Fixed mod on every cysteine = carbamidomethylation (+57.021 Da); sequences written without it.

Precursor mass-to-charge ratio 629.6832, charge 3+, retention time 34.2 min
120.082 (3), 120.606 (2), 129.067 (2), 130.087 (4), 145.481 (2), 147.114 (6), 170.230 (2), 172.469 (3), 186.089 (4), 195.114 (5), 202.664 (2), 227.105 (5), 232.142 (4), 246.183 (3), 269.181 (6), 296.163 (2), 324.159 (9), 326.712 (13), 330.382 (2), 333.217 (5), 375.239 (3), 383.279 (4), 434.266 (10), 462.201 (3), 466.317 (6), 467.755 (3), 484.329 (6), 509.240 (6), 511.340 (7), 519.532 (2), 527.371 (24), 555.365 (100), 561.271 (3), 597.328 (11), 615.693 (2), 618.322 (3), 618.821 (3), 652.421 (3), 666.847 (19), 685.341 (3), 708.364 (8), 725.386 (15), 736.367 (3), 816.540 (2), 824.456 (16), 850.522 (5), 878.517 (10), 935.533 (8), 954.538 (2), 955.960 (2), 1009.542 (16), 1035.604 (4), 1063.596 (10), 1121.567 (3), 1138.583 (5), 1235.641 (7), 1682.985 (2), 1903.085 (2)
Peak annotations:
- 555.365: b_5
- 527.371: a_5
- 666.847: y_12++
- 1009.542: y_9
- 824.456: y_7
- 725.386: y_6
- 326.712: b_6++
- 597.328: y_5
- 1063.596: b_10
- 434.266: y_4
- 878.517: b_8
- 324.159: internal PPE
- 935.533: b_9
- 708.364: y_6-NH3
- 1235.641: y_11
- 484.329: b_4
- 269.181: b_5-H2O++
- 509.240: internal PPEGQ
- 147.114: y_1
- 466.317: b_4-H2O
- 850.522: a_8
- 333.217: y_3
- 195.114: internal PP
- 227.105: internal PE
- 1138.583: y_10
- 186.089: internal GQ
- 1035.604: a_10
- 383.279: b_3
- 130.087: y_1-NH3
- 652.421: b_6
- 467.755: y_8-H2O++
- 618.821: y_11++ isotope
- 375.239: b_7++
- 246.183: y_2
- 618.322: y_11++
- 1121.567: y_10-NH3
Rank 1: RIITAPPEGQVQYTSVK (confident)
Elemental formula: C84H139N23O26
Error: +0.9 ppm
Share of listed intensity explained: 86%
Source protein: Trafficking protein particle complex subunit 8 (LOC113496471, A0A7E5VT83)
Observed mass: 1886.028 Da
Residues whose order the peaks leave open: R1-I3

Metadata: In terms of species, the sample is from Trichoplusia ni. The sample: strain: High Five cells; material: purified recombinant human UBR4/KCMF1/CALM1 complex with copurified insect proteins; extract: HisTrap affinity and size-exclusion purification. Proteins were digested with trypsin. Recorded with HCD fragmentation (instrument: Orbitrap Exploris 480).